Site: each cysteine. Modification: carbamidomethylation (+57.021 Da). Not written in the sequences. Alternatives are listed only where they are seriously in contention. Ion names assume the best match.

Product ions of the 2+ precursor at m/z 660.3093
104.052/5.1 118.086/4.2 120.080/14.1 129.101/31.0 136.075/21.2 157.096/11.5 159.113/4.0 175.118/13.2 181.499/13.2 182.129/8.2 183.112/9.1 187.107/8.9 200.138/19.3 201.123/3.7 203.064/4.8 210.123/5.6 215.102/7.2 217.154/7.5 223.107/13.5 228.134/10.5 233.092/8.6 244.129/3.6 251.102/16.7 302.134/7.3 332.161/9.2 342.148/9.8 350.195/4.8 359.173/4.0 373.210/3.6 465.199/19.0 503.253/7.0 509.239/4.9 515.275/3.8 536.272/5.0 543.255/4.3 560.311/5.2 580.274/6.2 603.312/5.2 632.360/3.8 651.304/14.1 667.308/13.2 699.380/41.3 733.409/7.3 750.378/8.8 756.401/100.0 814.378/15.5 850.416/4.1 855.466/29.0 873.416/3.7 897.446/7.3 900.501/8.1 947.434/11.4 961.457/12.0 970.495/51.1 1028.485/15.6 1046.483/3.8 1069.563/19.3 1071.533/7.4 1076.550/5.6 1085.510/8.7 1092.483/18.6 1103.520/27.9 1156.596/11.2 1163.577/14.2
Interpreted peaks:
509.239,y4
580.274,y5 +A
667.308,y6 +S
814.378,y7 +F
1092.483,y9 +MF
228.134,b2 +QV
359.173,b3 +M
129.101,y1-H2O
244.129,y2-NH3
603.312,y6-CH4SO
750.378,y7-CH4SO
897.446,y8-CH4SO
1028.485,y9-CH4SO
210.123,b2-H2O
342.148,b3-NH3
200.138,a2
651.304,prec-H2O^2+
104.052,immonium M
120.080,immonium F
Leading candidate: QVMFFSATM[Oxidation]NK, 99%
Mods: oxidation on M9
Formula: C58H90N14O17S2
Precursor mass error: -0.7 ppm
Matched intensity: 26%
Backbone bonds with an ion: 6 of 10
Species: Toxoplasma gondii
Neutral mass: 1318.604 Da
Another precursor seems to contribute: YSVDVGPVNVDR [z=2] - y1 175.118, b2 251.102, b4 465.199, y6 699.380, y7 756.401, y8 855.466, y9 970.495, y10 1069.563, y11 1156.596

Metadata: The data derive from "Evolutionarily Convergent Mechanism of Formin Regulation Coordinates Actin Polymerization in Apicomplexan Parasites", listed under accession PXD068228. The specimen is from Toxoplasma gondii ME49. Conditions of this sample: strain: ME49; extract: in-gel tryptic digest. Proteolysis was carried out with trypsin. Instrument = Orbitrap Eclipse.